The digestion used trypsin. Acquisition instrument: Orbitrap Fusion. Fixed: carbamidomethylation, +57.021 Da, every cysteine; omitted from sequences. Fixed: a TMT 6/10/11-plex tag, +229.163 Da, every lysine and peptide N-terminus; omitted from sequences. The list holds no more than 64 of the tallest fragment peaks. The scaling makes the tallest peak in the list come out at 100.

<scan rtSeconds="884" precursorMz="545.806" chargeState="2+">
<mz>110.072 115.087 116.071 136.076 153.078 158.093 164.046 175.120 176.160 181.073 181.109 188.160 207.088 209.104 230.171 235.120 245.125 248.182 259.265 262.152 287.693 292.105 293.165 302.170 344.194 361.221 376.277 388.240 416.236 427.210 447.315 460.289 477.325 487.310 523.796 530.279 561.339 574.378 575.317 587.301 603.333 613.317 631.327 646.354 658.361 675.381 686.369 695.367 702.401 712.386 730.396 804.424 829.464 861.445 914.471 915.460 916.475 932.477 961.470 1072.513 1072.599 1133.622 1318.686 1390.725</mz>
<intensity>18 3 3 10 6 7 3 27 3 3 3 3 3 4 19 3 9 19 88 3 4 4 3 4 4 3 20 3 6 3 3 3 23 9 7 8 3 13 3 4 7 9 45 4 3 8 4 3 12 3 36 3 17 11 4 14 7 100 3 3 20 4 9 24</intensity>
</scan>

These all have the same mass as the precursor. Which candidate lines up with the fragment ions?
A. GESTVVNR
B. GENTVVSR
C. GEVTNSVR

Answer B: GENTVVSR. Tally of matched b and y ions: 4 for A, 12 for B and 6 for C.

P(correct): 99%
Ion assignments:
158.093,y1-NH3
175.120,y1
230.171,tag ion
245.125,y2-NH3
262.152,y2
344.194,y3-NH3
361.221,y3
388.240,a2
416.236,b2
460.289,y4
530.279,b3
561.339,y5
603.333,a4
613.317,b4-H2O
631.327,b4
658.361,y6-NH3
675.381,y6
702.401,a5
712.386,b5-H2O
730.396,b5
804.424,y7
829.464,b6